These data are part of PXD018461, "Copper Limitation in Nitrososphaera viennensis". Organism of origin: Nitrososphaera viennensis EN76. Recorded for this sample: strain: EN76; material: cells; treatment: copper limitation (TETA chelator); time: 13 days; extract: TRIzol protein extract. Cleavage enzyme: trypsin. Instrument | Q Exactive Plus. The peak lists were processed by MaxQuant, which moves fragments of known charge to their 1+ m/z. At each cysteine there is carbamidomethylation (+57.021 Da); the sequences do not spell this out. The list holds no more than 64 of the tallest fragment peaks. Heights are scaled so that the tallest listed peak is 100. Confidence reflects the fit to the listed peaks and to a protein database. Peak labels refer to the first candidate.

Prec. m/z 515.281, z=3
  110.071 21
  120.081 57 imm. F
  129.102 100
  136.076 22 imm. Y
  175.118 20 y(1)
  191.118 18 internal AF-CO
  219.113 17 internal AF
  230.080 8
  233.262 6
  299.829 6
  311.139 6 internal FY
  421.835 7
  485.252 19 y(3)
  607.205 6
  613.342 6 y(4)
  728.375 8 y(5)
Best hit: KAFLDQLDKFYR (confidence 0.90)
Modified residues: none; Elemental formula: C73H110N18O19; Calculated mass: 1542.8195 Da; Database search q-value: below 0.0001; Protein: Putative aspartokinase (NVIE_021110, A0A060HLL3); Protein's organism: Nitrososphaera viennensis; Order taken from the database: K1-L7, F10-Y11